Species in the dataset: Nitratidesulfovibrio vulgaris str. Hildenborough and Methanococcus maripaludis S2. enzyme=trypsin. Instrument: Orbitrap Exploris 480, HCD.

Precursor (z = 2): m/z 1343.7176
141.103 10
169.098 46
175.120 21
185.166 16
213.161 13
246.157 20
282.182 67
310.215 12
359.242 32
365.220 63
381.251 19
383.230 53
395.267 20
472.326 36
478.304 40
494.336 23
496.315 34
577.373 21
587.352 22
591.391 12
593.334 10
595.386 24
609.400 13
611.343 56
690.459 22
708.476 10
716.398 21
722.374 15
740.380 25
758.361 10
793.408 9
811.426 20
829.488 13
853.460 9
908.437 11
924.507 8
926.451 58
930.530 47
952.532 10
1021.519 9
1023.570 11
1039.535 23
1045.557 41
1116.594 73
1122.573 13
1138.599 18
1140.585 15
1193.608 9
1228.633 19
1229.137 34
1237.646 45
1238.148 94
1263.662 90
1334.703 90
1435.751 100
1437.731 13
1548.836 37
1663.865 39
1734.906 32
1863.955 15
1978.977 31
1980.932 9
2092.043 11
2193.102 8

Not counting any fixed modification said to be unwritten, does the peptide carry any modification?
Negative.

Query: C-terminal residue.
R = arginine.

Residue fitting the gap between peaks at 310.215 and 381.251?
Gap of 71.036 observed, consistent with residue mass 71.037 for alanine (A).

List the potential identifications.
1) LVPALTIDEADLTAFADTLEDILAR (confident)

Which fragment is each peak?
1435.751: y13
1238.148: y23(2+) M+1
1263.662: y11
1334.703: y12
1116.594: y10
282.182: PAL internal
611.343: PALTID internal
383.230: PALT internal
930.530: y8
169.098: PA internal
1237.646: y23(2+)
1045.557: y9
1663.865: y15
1548.836: y14
472.326: y4
1229.137: y23-NH3(2+)
496.315: PALTI internal
1734.906: y16
359.242: y3
1978.977: y18
595.386: b6
494.336: b5
690.459: b7-H2O
587.352: y5
175.120: y1
716.398: y6
577.373: b6-H2O
246.157: y2
381.251: b4
1228.633: y23-H2O(2+)
1138.599: b11
185.166: a2
1863.955: y17
829.488: y7
213.161: b2
310.215: b3
1023.570: b10
2092.043: y19
952.532: b9
708.476: b7
141.103: PA-CO internal
2193.102: y20